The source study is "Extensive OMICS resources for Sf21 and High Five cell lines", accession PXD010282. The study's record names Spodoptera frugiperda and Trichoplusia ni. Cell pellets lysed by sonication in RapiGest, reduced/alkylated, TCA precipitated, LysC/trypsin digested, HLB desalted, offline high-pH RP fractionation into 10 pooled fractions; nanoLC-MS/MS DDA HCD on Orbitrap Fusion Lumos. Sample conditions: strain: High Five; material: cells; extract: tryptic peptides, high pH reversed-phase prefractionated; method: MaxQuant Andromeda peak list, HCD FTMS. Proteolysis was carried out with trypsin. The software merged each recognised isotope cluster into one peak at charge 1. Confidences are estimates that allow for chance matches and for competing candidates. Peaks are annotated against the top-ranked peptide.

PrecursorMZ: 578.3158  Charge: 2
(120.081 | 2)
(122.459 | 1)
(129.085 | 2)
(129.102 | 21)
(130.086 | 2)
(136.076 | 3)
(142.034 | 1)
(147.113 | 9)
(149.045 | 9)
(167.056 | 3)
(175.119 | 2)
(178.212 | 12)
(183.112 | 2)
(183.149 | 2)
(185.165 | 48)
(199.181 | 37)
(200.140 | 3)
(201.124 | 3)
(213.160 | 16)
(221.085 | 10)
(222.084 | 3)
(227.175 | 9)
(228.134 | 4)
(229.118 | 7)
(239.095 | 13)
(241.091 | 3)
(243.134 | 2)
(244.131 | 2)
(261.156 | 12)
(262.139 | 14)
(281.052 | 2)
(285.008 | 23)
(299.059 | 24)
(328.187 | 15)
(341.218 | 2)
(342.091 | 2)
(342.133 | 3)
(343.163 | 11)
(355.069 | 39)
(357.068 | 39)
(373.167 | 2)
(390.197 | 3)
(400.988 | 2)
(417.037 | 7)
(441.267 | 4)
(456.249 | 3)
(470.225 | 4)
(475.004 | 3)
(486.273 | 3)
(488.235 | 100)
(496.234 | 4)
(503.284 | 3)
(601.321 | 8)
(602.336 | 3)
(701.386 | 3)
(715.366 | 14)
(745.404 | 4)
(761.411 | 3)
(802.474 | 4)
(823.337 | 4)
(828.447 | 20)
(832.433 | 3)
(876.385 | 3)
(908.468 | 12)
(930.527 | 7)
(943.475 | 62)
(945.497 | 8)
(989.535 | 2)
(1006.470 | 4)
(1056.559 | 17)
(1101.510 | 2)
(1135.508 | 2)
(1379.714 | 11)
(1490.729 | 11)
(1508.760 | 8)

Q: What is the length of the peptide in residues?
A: The peptide has 10 residues.

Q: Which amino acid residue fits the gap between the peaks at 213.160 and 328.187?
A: The gap comes to 115.027. The residue that fits is aspartate (D), residue mass 115.027.

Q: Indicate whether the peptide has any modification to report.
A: No, none.

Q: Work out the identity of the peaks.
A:
ion	m/z
y1	147.113
y2	262.139
y4	488.235
y5	601.321
y6	715.366
y7	828.447
y8	943.475
y9	1056.559
b2	213.160
b3	328.187
b4	441.267
y1-H2O	129.102
y1-NH3	130.086
y2-H2O	244.131
y3-H2O	373.167
y4-H2O	470.225
a2	185.165
LN-CO internal	200.140
LD-CO internal	201.124
LN internal	228.134
LD internal	229.118
LNI internal	341.218
PED internal	342.133
DLN internal	343.163
LDLN internal	456.249

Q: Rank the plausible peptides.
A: VLDLNIPEDK - high

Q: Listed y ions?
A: y1, y2, y4, y5, y6, y7, y8 and y9.

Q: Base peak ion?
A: Peak m/z 488.235 -> y4: the last 4 residues (PEDK), charge 1+.

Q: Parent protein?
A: RAB11-binding protein RELCH-like (LOC113501407, A0A7E5WCG4, Trichoplusia ni), residues 310 to 319.